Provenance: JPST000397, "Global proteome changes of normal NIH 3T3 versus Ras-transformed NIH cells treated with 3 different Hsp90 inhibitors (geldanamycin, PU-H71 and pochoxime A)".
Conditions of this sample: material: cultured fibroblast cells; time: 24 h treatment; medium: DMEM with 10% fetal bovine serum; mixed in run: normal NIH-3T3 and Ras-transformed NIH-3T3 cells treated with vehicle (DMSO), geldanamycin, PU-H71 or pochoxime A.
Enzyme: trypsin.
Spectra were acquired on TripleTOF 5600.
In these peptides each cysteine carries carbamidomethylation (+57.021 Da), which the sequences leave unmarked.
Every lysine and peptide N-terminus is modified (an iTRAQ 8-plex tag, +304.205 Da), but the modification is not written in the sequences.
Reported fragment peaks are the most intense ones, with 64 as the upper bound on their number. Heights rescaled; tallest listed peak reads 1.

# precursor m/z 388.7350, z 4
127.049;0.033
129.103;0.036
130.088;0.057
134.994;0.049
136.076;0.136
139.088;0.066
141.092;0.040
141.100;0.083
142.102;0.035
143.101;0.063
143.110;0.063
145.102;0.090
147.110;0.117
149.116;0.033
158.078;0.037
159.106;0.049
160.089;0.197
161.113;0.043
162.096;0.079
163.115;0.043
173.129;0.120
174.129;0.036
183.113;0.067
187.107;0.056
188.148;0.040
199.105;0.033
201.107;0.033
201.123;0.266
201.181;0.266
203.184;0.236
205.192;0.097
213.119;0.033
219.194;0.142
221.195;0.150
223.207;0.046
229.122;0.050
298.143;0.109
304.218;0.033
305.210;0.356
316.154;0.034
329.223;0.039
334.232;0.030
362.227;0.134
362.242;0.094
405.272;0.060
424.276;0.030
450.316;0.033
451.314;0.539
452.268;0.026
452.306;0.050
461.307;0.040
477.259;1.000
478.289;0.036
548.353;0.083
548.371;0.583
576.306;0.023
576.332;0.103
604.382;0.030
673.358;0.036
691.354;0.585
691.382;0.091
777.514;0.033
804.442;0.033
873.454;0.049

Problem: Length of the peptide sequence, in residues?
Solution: The peptide has 9 residues.

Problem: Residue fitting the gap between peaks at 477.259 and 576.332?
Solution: The gap equals 99.073 and corresponds to valine (V), which has a residue mass of 99.068.

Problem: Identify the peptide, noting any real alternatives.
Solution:
  GDVDISLPK: 0.99

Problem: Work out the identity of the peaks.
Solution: 451.314 y1; 548.371 y2; 362.227 b1; 477.259 b2; 576.332 b3; 691.354 b4; 804.442 b5; 673.358 b4-H2O; 873.454 b6-H2O; 173.129 internal-IS-CO; 183.113 internal-IS-H2O; 201.123 internal-IS; 305.210 tag ion

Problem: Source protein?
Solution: AHNAK nucleoprotein (Ahnak, E9Q616), residues 2453 to 2461.

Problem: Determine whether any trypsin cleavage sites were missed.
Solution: No missed sites.

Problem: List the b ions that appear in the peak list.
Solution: b1, b2, b3, b4 and b5.